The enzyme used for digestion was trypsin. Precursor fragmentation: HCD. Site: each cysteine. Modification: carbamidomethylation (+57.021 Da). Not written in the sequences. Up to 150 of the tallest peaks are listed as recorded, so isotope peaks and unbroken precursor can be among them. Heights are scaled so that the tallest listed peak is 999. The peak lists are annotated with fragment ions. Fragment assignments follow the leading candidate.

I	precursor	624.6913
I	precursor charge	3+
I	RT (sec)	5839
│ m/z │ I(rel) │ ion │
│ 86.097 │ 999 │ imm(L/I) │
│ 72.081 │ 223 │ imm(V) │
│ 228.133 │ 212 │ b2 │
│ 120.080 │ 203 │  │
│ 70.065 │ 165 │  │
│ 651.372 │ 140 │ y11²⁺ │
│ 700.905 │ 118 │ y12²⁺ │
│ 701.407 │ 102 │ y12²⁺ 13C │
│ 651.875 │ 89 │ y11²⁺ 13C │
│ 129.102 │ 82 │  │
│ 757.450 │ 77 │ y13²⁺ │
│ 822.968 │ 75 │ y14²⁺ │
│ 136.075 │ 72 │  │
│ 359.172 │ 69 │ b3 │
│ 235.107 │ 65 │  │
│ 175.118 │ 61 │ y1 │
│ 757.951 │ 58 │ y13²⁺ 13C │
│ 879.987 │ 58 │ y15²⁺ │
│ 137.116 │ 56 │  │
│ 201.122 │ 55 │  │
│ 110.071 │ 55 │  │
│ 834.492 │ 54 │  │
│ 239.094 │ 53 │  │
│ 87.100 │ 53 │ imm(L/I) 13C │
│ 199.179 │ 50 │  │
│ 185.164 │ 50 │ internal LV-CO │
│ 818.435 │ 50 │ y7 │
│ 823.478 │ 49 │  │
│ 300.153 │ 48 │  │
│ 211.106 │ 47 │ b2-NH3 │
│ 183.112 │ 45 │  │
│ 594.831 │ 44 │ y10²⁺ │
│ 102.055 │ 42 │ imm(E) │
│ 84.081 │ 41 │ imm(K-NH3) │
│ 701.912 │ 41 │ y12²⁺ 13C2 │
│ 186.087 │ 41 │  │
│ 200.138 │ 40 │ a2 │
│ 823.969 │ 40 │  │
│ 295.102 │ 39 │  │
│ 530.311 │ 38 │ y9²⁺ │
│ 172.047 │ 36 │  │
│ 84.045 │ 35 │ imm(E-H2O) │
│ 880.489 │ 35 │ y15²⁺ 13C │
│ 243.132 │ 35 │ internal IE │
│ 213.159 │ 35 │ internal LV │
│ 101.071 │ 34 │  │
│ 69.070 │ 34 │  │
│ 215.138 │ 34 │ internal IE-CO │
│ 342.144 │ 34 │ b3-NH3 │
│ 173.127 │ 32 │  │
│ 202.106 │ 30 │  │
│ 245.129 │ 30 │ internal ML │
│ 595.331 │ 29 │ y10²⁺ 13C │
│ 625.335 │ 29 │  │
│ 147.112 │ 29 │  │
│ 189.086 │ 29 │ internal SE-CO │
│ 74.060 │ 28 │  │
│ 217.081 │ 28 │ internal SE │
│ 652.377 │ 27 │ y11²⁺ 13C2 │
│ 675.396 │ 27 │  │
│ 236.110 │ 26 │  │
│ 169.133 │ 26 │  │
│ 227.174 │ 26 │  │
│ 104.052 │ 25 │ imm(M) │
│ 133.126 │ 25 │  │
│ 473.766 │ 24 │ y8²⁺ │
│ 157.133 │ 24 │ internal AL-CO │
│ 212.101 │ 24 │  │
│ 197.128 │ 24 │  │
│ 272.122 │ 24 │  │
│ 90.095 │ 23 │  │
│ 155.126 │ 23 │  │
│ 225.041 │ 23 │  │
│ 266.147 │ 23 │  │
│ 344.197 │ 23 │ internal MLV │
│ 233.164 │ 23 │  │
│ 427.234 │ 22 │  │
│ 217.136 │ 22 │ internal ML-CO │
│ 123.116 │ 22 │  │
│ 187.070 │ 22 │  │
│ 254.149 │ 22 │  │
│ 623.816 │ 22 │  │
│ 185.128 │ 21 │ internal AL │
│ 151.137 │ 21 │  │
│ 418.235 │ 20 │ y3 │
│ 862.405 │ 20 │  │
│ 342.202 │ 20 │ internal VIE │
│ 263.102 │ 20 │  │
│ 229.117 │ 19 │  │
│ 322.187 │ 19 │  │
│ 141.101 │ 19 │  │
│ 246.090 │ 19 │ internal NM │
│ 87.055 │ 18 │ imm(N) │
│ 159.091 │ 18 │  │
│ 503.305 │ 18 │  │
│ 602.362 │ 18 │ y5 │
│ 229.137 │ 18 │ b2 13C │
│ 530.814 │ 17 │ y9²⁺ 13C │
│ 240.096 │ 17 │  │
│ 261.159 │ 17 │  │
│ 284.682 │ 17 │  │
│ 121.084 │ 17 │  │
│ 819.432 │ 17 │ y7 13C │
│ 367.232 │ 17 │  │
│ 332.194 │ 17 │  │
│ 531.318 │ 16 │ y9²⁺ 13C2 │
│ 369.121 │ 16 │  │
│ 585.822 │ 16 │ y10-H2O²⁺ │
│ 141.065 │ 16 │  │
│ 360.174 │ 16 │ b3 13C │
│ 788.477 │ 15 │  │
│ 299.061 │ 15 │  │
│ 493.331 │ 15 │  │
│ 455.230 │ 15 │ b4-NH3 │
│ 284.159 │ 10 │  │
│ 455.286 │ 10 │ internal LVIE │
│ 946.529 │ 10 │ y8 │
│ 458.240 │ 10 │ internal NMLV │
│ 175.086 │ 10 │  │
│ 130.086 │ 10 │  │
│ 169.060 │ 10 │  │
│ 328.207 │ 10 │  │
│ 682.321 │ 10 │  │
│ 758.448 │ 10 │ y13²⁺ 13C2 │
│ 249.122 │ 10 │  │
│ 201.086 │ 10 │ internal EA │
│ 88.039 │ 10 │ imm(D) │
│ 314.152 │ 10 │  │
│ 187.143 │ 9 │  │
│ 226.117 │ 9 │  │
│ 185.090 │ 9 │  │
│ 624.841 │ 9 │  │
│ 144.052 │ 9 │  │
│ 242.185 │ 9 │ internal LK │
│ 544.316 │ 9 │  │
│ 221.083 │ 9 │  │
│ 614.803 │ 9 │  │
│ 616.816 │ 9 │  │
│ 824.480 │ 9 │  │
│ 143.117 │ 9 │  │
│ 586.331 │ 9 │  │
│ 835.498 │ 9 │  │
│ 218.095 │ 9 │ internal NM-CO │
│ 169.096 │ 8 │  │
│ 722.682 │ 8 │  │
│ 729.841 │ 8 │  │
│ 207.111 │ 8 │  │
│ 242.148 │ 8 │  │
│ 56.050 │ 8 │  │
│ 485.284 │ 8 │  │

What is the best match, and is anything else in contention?
INMLVIELKSEALKDR (0.99)

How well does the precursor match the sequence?
Using the theoretical m/z of 624.6923, one obtains an error of -1.6 ppm.

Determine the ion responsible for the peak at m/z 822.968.
The annotation at m/z 822.968 is y14²⁺, which stands for the last 14 residues (MLVIELKSEALKDR), charge 2+.

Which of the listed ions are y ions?
y1, y3, y5, y7, y8, y9, y10, y11, y12, y13, y14 and y15.